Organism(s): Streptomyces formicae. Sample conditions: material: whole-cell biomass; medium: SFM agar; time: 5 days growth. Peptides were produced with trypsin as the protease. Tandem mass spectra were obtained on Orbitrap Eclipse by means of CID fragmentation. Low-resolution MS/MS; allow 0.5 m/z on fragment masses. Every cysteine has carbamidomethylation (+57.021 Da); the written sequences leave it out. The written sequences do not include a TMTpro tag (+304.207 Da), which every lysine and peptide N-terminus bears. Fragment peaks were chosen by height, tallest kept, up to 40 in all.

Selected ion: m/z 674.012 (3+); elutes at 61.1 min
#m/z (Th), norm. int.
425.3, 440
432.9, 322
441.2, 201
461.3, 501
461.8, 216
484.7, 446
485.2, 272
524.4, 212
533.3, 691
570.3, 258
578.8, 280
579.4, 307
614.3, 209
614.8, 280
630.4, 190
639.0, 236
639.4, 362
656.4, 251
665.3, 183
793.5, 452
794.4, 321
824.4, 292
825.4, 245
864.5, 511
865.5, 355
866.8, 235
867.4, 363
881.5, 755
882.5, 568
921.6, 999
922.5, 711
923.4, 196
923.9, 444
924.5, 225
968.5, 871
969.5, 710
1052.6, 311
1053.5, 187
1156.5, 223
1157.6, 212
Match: VEPYAGMSGGDQVHLR
Match probability: 0.99
Mods: only the fixed ones; Monoisotopic mass: 2019.0168 Da; Bond coverage: 12 of 15; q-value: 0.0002; Neutral mass: 2019.014 Da; Order not fixed by the main ion series: V1-E2, G10-Q12
What each peak is: y3 = 425.3, y4 = 524.4, y7 = 824.4, y8 = 881.5, y8^2 = 441.2, y9 = 968.5, y9^2 = 484.7, y11 = 1156.5, y11^2 = 578.8, y12^2 = 614.3, b2 = 533.3, b3 = 630.4, b4 = 793.5, b5 = 864.5, b6 = 921.6, b7 = 1052.6, b14^2 = 867.4, b15^2 = 923.9, b5 M+1 = 865.5, b6 M+1 = 922.5, b7 M+1 = 1053.5